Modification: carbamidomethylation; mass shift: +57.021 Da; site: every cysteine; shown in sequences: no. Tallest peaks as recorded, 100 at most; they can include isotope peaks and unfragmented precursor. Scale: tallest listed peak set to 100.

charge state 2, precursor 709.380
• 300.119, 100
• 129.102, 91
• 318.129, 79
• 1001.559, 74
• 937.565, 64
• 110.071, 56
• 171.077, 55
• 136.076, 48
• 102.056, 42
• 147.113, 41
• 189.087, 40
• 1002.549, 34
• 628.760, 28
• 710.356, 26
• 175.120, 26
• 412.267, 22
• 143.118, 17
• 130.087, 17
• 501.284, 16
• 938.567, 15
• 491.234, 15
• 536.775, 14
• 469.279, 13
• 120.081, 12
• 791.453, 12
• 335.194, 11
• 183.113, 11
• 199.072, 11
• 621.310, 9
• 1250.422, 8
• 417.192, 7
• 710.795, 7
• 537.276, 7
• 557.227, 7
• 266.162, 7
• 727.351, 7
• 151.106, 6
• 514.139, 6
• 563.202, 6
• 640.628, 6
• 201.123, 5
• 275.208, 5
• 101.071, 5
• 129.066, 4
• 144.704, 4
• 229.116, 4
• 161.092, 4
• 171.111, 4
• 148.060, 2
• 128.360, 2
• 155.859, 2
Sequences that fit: {"TSEVPFM(ox)VVHKK": "98%"}
Intensity explained: 68% | Cleavages seen: 6 of 11 | Cleavage: one end was not made by the enzyme | Residues the ladder does not order: T1-S2, P5-V9
Interpreted peaks: 102.056: E immonium | 110.071: H immonium | 120.081: F immonium | 129.102: y1-H2O | 130.087: y1-NH3 | 147.113: y1 | 161.092: a2 | 171.077: b2-H2O | 189.087: b2 | 201.123: internal EV-CO | 229.116: internal EV | 266.162: internal HK | 275.208: y2 | 300.119: b3-H2O | 318.129: b3 | 412.267: y3 | 491.234: internal VPFM(ox) | 501.284: y8(2+) | 937.565: y8-CH4SO | 938.567: y8-CH4SO M+1 | 1001.559: y8

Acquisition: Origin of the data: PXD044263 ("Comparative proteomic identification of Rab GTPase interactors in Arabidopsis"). The sample analysed here came from Arabidopsis thaliana. Sample details: strain: Col-0; material: roots; treatment: naphthyl acetic acid; dose: 5 µM; time: 3 days after treatment (17 days growth); medium: 0.3x Murashige and Skoog, 1% sucrose, liquid; extract: anti-GFP co-immunoprecipitation of crosslinked microsomes. The proteins were cleaved with trypsin. Acquisition was done on Q Exactive.